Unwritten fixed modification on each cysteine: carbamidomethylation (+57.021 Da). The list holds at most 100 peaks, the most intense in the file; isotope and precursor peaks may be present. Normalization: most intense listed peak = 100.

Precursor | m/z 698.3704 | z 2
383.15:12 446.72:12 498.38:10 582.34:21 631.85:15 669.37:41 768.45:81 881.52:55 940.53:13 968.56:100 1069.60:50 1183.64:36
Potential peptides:
  DPNTSLVSFLFR (confident, 99%)
Elemental formula: C64H98N16O19
Monoisotopic mass: 1394.7194 Da
Mass error: +4.9 ppm
Precursor neutral mass: 1394.726 Da
Assignments:
* 582.34 = y4
* 631.85 = y11-H2O 2+
* 669.37 = y5
* 768.45 = y6
* 881.52 = y7
* 968.56 = y8
* 1069.60 = y9
* 1183.64 = y10

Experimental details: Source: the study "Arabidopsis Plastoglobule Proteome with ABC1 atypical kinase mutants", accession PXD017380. Sample: Arabidopsis thaliana. Digestion enzyme: trypsin. The mass spectrometer was Q Exactive.